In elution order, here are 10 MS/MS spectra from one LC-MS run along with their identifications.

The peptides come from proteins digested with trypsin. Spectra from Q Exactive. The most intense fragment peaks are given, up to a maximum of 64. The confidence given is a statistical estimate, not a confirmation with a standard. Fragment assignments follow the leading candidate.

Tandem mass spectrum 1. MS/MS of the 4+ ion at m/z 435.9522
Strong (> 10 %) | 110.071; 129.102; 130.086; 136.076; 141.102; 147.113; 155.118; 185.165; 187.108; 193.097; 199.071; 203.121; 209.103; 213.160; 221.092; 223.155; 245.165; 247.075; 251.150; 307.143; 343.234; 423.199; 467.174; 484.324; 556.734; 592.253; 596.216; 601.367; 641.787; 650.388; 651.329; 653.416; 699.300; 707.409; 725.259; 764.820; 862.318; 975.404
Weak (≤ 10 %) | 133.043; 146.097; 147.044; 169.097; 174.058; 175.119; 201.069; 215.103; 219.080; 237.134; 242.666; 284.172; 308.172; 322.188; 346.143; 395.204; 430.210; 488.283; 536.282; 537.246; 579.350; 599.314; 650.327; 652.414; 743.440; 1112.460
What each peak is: 147.113 y1+ +K; 307.143 y2+ +C[Carbamidomethyl]; 467.174 y3+ +C[Carbamidomethyl]; 596.216 y4+ +E; 725.259 y5+ +E; 862.318 y6+ +H; 975.404 y7+ +I; 1112.460 y8+ +H; 556.734 y8++; 592.253 y9++ +A; 641.787 y10++ +V; 699.300 y11++ +D; 764.820 y12++ +M; 213.160 b2+ +LV; 129.102 y1-H2O+; 130.086 y1-NH3+; 185.165 a2+; 187.108 DV-CO internal; 209.103 AH internal; 215.103 DV internal; 219.080 MD-CO internal; 223.155 HI-CO internal; 247.075 MD internal; 251.150 HI internal; 308.172 VAH internal; 322.188 AHI internal; 346.143 VMD internal; 423.199 DVAH internal; 110.071 imm. H; 133.043 imm. C(cam)
Likeliest peptide: LVMDVAHIHEEC[Carbamidomethyl]C[Carbamidomethyl]K - 0.99
Mass error: +0.2 ppm
Intensity explained: 55%
Backbone bonds with an ion: 12 of 13
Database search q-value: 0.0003

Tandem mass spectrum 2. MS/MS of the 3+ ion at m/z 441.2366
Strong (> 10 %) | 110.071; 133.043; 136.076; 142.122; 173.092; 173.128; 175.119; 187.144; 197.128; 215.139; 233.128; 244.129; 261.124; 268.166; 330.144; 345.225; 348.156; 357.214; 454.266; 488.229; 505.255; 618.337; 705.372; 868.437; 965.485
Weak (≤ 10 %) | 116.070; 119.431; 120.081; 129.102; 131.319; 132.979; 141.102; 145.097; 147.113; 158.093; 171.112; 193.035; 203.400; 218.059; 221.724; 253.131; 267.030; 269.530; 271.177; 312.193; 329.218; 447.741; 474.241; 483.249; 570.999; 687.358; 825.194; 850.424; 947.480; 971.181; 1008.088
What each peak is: 175.119 y1+ +R; 345.225 y3+ +GL; 505.255 y4+ +C[Carbamidomethyl]; 253.131 y4++; 618.337 y5+ +L; 705.372 y6+ +S; 868.437 y7+ +Y; 965.485 y8+ +P; 483.249 y8++; 215.139 b2+ +IT; 357.214 b4+ +AA; 454.266 b5+ +P; 158.093 y1-NH3+; 271.177 y2-NH3+; 488.229 y4-NH3+; 687.358 y6-H2O+; 850.424 y7-H2O+; 947.480 y8-H2O+; 474.241 y8-H2O++; 197.128 b2-H2O+; 268.166 b3-H2O+; 187.144 a2+; 329.218 a4+; 145.097 TA-CO internal; 171.112 GL internal; 173.092 TA internal; 218.059 C[Carbamidomethyl]G internal; 233.128 PY-CO internal; 244.129 TAA internal; 261.124 PY internal; 330.144 PYS-H2O internal; 348.156 PYS internal; 133.043 imm. C(cam); 136.076 imm. Y
Likeliest peptide: ITAAPYSLC[Carbamidomethyl]GLR - 0.99
Mass error: +1.5 ppm
Intensity explained: 82%
Backbone bonds with an ion: 8 of 11
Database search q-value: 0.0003

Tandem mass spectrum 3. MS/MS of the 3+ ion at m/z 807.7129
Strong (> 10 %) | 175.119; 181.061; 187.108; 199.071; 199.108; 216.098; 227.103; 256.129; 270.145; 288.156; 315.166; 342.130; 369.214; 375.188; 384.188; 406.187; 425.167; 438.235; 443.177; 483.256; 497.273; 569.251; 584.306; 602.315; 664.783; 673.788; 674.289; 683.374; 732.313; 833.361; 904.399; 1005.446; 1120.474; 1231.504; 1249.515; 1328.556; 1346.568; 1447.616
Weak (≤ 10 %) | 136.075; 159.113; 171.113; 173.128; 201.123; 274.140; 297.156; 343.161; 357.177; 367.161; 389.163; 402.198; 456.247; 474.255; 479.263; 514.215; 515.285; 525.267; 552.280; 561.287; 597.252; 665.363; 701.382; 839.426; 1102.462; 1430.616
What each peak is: 175.119 y1+ +R; 406.187 y3+ +C[Carbamidomethyl]A; 569.251 y4+ +Y; 732.313 y5+ +Y; 833.361 y6+ +T; 904.399 y7+ +A; 1005.446 y8+ +T; 1120.474 y9+ +D; 1249.515 y10+ +E; 1346.568 y11+ +P; 673.788 y11++; 1447.616 y12+ +T; 216.098 b2+ +SQ; 315.166 b3+ +V; 402.198 b4+ +S; 515.285 b5+ +L; 602.315 b6+ +S; 701.382 b7+ +V; 389.163 y3-NH3+; 1102.462 y9-H2O+; 1231.504 y10-H2O+; 1328.556 y11-H2O+; 664.783 y11-H2O++; 199.071 b2-NH3+; 297.156 b3-H2O+; 384.188 b4-H2O+; 497.273 b5-H2O+; 584.306 b6-H2O+; 683.374 b7-H2O+; 159.113 VS-CO internal; 171.113 TP-CO internal; 173.128 SL-CO internal; 187.108 VS internal; 199.108 TP internal; 201.123 SL internal; 227.103 PE internal; 256.129 SVS-H2O internal; 270.145 SLS-H2O internal; 274.140 SVS internal; 288.156 SLS internal; 342.130 PED internal; 375.188 SSVT internal; 443.177 TPED internal; 514.215 PEDTA internal; 136.075 imm. Y; 674.289 y11++ isotope
Likeliest peptide: SQVSLSVSSVTPEDTATYYC[Carbamidomethyl]AR - 0.99
Mass error: +0.1 ppm
Intensity explained: 87%
Backbone bonds with an ion: 17 of 21
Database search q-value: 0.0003

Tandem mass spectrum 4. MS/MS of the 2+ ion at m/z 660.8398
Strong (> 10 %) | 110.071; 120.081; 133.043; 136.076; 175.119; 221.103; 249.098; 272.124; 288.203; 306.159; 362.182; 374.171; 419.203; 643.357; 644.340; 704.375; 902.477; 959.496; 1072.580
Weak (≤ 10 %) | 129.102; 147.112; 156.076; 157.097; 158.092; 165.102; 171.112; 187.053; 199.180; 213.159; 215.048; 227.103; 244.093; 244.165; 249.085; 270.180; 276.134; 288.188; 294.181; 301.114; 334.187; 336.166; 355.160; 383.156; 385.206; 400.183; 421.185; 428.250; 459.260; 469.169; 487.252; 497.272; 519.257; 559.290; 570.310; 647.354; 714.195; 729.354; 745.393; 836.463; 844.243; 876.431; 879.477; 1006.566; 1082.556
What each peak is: 175.119 y1+ +R; 306.159 y2+ +M; 421.185 y3+ +D; 647.354 y5+ +II; 704.375 y6+ +G; 902.477 y8+ +PT; 959.496 y9+ +G; 1072.580 y10+ +L; 249.098 b2+ +[Gln->pyro-Glu]-QH; 362.182 b3+ +L; 419.203 b4+ +G; 158.092 y1-NH3+; 385.206 b8-H2O++; 221.103 a2+; 334.187 a3+; 171.112 LG internal; 110.071 imm. H
Likeliest peptide: [Gln->pyro-Glu]-QHLGPTGIIDMR - 0.99
Mass error: -0.4 ppm
Intensity explained: 46%
Backbone bonds with an ion: 8 of 11
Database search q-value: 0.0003

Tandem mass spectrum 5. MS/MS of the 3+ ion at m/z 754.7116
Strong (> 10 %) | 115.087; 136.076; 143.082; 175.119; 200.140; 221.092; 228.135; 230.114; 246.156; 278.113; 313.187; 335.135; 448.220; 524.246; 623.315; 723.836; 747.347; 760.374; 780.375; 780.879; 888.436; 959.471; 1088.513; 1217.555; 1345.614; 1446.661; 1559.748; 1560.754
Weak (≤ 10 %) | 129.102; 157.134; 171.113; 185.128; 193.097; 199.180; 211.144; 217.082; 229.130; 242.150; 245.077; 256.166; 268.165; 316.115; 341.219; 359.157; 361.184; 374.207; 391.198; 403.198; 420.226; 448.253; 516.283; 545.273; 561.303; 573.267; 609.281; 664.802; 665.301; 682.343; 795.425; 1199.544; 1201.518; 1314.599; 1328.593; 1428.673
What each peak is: 175.119 y1+ +R; 246.156 y2+ +A; 361.184 y3+ +D; 524.246 y4+ +Y; 623.315 y5+ +V; 760.374 y6+ +H; 888.436 y7+ +Q; 959.471 y8+ +A; 1088.513 y9+ +E; 1217.555 y10+ +E; 609.281 y10++; 1345.614 y11+ +Q; 1446.661 y12+ +T; 723.836 y12++; 1559.748 y13+ +L; 780.375 y13++; 143.082 b2+ +AA; 256.166 b3+ +L; 313.187 b4+ +G; 229.130 y2-NH3+; 1199.544 y10-H2O+; 1328.593 y11-NH3+; 664.802 y11-NH3++; 573.267 b6-NH3+; 115.087 a2+; 157.134 AL-CO internal; 171.113 LG internal; 185.128 AL internal; 193.097 GY-CO internal; 200.140 NI-CO internal; 221.092 GY internal; 228.135 NI internal; 230.114 TQ internal; 242.150 ALG internal; 278.113 YN internal; 335.135 GYN internal; 341.219 NIL internal; 359.157 TQE internal; 391.198 YNI internal; 448.220 LGYN internal; 136.076 imm. Y; 665.301 y11-NH3++ isotope; 780.879 y13++ isotope; 1560.754 y13+ isotope
Likeliest peptide: AALGYNILTQEEAQHVYDAR - 0.99
Mass error: +2.3 ppm
Intensity explained: 84%
Backbone bonds with an ion: 16 of 19
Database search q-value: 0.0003

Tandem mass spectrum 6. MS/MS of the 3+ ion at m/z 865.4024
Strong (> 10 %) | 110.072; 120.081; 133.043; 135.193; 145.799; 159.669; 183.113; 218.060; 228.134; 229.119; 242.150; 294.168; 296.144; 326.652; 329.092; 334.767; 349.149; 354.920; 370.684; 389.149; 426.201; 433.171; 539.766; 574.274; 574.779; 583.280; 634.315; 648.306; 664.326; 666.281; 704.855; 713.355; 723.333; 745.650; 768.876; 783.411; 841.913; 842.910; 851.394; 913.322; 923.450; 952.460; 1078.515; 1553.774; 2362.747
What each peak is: 294.168 b2+ +HR; 326.652 b5++ +TPC[Carbamidomethyl]; 723.333 b6+ +A; 851.394 b7+ +Q; 426.201 b7++; 1078.515 b9+ +LN; 539.766 b9++; 583.280 b10++ +S; 713.355 b12++ +FL; 1553.774 b13+ +Q; 841.913 b14++ +E; 923.450 b15++ +Y; 228.134 y2-H2O+; 229.119 y2-NH3+; 389.149 y3-NH3+; 574.274 b10-H2O++; 648.306 b11-NH3++; 704.855 b12-NH3++; 768.876 b13-NH3++; 218.060 GC[Carbamidomethyl] internal; 242.150 QL internal; 349.149 NSF internal; 110.072 imm. H; 120.081 imm. F; 133.043 imm. C(cam); 574.779 b10-H2O++ isotope
Likeliest peptide: HRTPC[Carbamidomethyl]AQLNSFLQEYGTQGC[Carbamidomethyl]QV - 0.90
Mass error: +2.0 ppm
Intensity explained: 66%
Backbone bonds with an ion: 10 of 21
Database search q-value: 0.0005

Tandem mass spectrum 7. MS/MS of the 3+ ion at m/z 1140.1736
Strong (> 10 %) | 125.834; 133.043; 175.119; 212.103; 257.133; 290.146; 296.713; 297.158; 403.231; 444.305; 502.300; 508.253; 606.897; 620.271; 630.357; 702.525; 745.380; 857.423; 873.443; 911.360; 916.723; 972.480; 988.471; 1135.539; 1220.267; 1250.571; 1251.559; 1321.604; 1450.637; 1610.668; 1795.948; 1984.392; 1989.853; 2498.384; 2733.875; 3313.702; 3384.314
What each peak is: 175.119 y1+ +R; 290.146 y2+ +D; 403.231 y3+ +I; 502.300 y4+ +V; 630.357 y5+ +Q; 745.380 y6+ +D; 873.443 y7+ +Q; 988.471 y8+ +D; 1135.539 y9+ +F; 1250.571 y10+ +D; 1321.604 y11+ +A; 1450.637 y12+ +E; 1610.668 y13+ +C[Carbamidomethyl]; 212.103 PN internal; 297.158 PAQ internal; 508.253 PNPAQ internal; 133.043 imm. C(cam)
Likeliest peptide: LVPNPAQEDSNSDGVGDIC[Carbamidomethyl]EADFDQDQVIDR - 0.90
Mass error: +2.5 ppm
Intensity explained: 65%
Backbone bonds with an ion: 13 of 30
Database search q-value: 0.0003

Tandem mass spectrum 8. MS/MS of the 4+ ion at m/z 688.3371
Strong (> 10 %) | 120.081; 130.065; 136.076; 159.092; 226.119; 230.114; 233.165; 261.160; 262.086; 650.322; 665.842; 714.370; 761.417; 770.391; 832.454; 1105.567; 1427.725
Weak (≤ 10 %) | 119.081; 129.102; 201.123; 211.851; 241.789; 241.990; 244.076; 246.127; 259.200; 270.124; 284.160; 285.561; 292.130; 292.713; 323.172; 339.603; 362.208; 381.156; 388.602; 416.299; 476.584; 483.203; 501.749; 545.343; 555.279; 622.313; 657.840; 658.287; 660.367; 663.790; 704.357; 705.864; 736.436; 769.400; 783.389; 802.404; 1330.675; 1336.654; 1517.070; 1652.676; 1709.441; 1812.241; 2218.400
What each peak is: 416.299 y3+ +LRK; 545.343 y4+ +E; 660.367 y5+ +D; 761.417 y6+ +T; 832.454 y7+ +A; 1105.567 y9+ +C[Carbamidomethyl]I; 1330.675 y11+ +PQ; 665.842 y11++; 1427.725 y12+ +P; 714.370 y12++; 476.584 y12+++; 261.160 b2+ +FI; 362.208 b3+ +T; 129.102 y1-H2O+; 705.864 y12-NH3++; 769.400 y13-H2O++; 233.165 a2+; 201.123 IS internal; 226.119 QP internal; 230.114 TQ internal; 244.076 TC[Carbamidomethyl]-H2O internal; 262.086 TC[Carbamidomethyl] internal; 323.172 QPP internal; 483.203 PPQC[Carbamidomethyl] internal; 120.081 imm. F; 159.092 imm. W
Likeliest peptide: FITC[Carbamidomethyl]ISGEWTQPPQC[Carbamidomethyl]IATDELRK - 0.90
Mass error: -0.4 ppm
Intensity explained: 62%
Backbone bonds with an ion: 10 of 22
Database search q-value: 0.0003

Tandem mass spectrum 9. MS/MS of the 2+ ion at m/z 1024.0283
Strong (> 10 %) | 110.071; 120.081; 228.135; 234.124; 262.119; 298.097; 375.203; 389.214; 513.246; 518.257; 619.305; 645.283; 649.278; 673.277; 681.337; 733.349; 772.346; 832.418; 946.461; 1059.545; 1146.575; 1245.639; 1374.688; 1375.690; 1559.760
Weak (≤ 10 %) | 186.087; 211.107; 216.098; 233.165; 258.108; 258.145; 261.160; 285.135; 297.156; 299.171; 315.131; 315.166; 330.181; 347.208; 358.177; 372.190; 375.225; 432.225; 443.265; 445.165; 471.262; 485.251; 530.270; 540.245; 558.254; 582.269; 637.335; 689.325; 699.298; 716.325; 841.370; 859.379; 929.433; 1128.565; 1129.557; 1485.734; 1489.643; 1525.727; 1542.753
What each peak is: 389.214 y3+ +NQK; 518.257 y4+ +E; 619.305 y5+ +T; 733.349 y6+ +N; 832.418 y7+ +V; 946.461 y8+ +N; 1059.545 y9+ +L; 530.270 y9++; 1146.575 y10+ +S; 1245.639 y11+ +V; 1374.688 y12+ +E; 1559.760 y14+ +GQ; 228.135 b2+ +IN; 375.203 b3+ +F; 258.145 y2-NH3+; 372.190 y3-NH3+; 716.325 y6-NH3+; 929.433 y8-NH3+; 1128.565 y10-H2O+; 1129.557 y10-NH3+; 1542.753 y14-NH3+; 211.107 b2-NH3+; 358.177 b3-NH3+; 471.262 b4-NH3+; 347.208 a3+; 186.087 GQ internal; 216.098 NT internal; 233.165 FL-CO internal; 234.124 NF-CO internal; 258.108 QE internal; 261.160 FL internal; 262.119 NF internal; 297.156 SLN-H2O internal; 299.171 LGQ internal; 315.131 GQE internal; 315.166 SLN internal; 432.225 NFLG internal; 120.081 imm. F; 1375.690 y12+ isotope
Likeliest peptide: INFLGQEVSLNVNTENQK - 0.99
Mass error: +1.9 ppm
Intensity explained: 72%
Backbone bonds with an ion: 13 of 17
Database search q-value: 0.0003

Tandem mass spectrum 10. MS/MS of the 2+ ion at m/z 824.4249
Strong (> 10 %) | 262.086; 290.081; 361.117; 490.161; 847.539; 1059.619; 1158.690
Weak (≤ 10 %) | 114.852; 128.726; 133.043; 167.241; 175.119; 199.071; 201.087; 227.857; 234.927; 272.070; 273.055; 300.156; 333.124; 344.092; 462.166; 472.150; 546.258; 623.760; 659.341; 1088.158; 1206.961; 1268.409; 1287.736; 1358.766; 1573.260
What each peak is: 175.119 y1+ +R; 847.539 y7+; 1059.619 y9+ +PD; 1158.690 y10+ +V; 1287.736 y11+ +E; 1358.766 y12+ +A; 290.081 b2+ +C[Carbamidomethyl]E; 361.117 b3+ +A; 490.161 b4+ +E; 272.070 b2-H2O+; 472.150 b4-H2O+; 133.043 a1+; 262.086 a2+; 333.124 a3+; 462.166 a4+; 201.087 EA internal; 300.156 AEV internal; 546.258 PDVSF internal; 659.341 PDVSFL internal
Likeliest peptide: C[Carbamidomethyl]EAEVPDVSFLLLR - 0.90
Mass error: +0.9 ppm
Intensity explained: 89%
Backbone bonds with an ion: 6 of 13
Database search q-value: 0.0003